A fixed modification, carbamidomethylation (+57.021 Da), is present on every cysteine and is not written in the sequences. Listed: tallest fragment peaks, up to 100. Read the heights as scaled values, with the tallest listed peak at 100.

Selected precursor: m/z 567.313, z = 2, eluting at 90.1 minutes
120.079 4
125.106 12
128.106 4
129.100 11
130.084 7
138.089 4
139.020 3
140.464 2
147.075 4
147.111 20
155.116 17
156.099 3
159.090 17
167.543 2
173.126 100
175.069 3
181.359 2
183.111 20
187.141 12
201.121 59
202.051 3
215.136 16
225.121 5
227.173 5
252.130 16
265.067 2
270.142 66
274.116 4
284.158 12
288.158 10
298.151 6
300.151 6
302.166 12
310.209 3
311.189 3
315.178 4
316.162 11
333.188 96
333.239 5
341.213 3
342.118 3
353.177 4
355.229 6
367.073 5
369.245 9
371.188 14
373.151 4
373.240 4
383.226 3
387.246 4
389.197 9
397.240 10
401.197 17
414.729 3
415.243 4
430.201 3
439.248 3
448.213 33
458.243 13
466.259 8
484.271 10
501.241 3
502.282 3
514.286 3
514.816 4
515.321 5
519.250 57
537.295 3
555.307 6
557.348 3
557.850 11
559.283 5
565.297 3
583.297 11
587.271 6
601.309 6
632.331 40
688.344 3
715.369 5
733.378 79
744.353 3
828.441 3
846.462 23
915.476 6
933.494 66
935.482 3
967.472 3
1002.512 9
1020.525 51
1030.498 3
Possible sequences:
1. LSSLTIADWK: 0.99
Modifications: none
Theoretical neutral mass: 1132.6128 Da
Share of listed intensity explained: 76%
Observed mass: 1132.611 Da
Peak assignments:
- 147.11: y1+
- 333.19: y2+
- 448.21: y3+
- 519.25: y4+
- 632.33: y5+
- 733.38: y6+
- 846.46: y7+
- 933.49: y8+
- 1020.53: y9+
- 201.12: b2+
- 502.28: b5+
- 129.10: y1-H2O+
- 130.08: y1-NH3+
- 315.18: y2-H2O+
- 316.16: y2-NH3+
- 430.20: y3-H2O+
- 501.24: y4-H2O+
- 715.37: y6-H2O+
- 414.73: y7-H2O++
- 915.48: y8-H2O+
- 458.24: y8-H2O++
- 1002.51: y9-H2O+
- 183.11: b2-H2O+
- 270.14: b3-H2O+
- 383.23: b4-H2O+
- 484.27: b5-H2O+
- 173.13: a2+
- 147.08: SS-CO internal
- 175.07: SS internal
- 187.14: LT-CO internal
- 215.14: LT internal
- 284.16: SLT-H2O internal
- 300.15: IAD internal
- 302.17: SLT internal
- 389.20: SSLT internal
- 401.20: TIAD internal
- 159.09: imm(W)

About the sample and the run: Sample details: organism: Nicotiana benthamiana. The digestion used trypsin. Mass spectrometer: Orbitrap Exploris 480. Fragmentation method: HCD.